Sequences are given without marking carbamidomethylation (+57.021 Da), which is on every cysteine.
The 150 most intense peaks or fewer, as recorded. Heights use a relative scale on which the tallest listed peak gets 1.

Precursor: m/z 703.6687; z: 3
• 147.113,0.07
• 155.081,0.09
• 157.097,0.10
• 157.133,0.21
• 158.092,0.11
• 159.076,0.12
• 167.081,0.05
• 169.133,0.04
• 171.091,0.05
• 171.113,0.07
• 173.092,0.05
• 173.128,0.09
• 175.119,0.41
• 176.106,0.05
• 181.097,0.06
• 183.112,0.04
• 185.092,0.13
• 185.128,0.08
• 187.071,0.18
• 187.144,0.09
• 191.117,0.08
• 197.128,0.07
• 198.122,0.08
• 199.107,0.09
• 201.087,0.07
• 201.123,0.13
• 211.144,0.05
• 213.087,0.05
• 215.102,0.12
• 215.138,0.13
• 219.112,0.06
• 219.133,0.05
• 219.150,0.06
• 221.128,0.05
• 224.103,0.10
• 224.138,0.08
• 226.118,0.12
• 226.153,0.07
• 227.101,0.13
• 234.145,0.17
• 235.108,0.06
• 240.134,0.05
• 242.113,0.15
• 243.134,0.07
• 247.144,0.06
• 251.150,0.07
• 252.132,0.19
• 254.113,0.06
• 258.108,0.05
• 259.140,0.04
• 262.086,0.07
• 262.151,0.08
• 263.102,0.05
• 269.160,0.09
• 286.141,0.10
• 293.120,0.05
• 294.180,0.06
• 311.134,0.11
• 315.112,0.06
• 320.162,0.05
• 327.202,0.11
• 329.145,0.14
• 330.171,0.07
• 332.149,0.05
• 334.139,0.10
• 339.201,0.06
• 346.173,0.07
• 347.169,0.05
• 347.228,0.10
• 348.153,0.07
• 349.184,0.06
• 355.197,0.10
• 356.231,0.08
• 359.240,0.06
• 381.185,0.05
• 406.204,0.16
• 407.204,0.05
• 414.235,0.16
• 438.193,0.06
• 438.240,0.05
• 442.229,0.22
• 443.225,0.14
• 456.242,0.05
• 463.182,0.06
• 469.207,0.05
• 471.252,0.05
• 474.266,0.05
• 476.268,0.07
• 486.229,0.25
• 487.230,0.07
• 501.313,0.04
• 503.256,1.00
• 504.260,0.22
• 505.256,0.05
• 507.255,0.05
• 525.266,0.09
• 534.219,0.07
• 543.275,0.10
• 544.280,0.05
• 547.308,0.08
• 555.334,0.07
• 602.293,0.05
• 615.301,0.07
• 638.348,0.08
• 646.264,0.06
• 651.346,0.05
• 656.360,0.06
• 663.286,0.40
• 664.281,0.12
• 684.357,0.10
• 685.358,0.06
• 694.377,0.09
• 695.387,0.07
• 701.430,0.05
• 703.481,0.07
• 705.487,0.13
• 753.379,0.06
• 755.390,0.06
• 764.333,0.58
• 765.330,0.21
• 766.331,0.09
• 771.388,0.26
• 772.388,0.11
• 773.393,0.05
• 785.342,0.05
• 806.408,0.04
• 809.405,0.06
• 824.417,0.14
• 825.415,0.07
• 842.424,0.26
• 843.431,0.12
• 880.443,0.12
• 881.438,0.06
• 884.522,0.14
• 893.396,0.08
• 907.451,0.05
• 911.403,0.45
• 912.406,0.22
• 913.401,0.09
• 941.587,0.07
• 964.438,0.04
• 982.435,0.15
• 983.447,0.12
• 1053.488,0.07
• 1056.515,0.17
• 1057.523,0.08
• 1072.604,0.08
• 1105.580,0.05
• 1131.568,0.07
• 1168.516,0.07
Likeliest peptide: SPSGITLDAVDAAFTCPGSSR
Match confidence: firm
Mods: only the fixed ones; Chemical formula: C88H141N25O33S; Bonds covered: 17 of 20; Protein match: Hemopexin (HPX, A0A6I9I7Y0); Neutral mass: 2107.984 Da; Order taken from the database: S1-P2, S3-G4, V10-D11
Assigned peaks: internal PG at 155.081; a2 at 157.097; y1-NH3 at 158.092; internal DA-CO at 159.076; b2-H2O at 167.081; internal GI at 171.113; y1 at 175.119; b2 at 185.092; internal DA at 187.071; internal IT-CO at 187.144; internal AF-CO at 191.117; internal IT-H2O at 197.128; internal VD at 215.102; internal IT at 215.138; internal AF at 219.112; internal PSG-H2O at 224.103; internal PSG at 242.113; y5++ at 252.132; b3-H2O at 254.113; internal DAA at 258.108; internal TC at 262.086; y2 at 262.151; internal DAV at 286.141; b4-H2O at 311.134; internal CPG at 315.112; internal AFT at 320.162; b4 at 329.145; y6++ at 332.149; y3 at 349.184; internal PSGI at 355.197; y4 at 406.204; y4 iso1 at 407.204; a5 at 414.235; b5 at 442.229; internal PSGIT at 456.242; y5-NH3 at 486.229; y5-NH3 iso1 at 487.230; y5 at 503.256; y5 iso1 at 504.260; b6-H2O at 525.266; b6 at 543.275; b6 iso1 at 544.280; b7-H2O at 638.348; y6-NH3 at 646.264; b7 at 656.360; y6 at 663.286; b8-H2O at 753.379; y7 at 764.333; y7 iso1 at 765.330; y7 iso2 at 766.331; b8 at 771.388; b8 iso1 at 772.388; b8 iso2 at 773.393; b9-H2O at 824.417; b9-H2O iso1 at 825.415; b9 at 842.424; b9 iso1 at 843.431; y8-H2O at 893.396; y8 at 911.403; y8 iso1 at 912.406; y9-H2O at 964.438; y9 at 982.435; y9 iso1 at 983.447; b11 at 1056.515; b11 iso1 at 1057.523

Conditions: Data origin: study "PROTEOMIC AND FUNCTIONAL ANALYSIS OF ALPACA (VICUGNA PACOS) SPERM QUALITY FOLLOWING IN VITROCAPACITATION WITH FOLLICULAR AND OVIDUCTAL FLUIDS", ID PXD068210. This sample is of Vicugna pacos origin. Conditions of this sample: material: follicular fluid; time: preovulatory (7-9 mm follicles). Proteins were cut into peptides with trypsin. Instrument used: Q Exactive. Fragmentation used: HCD.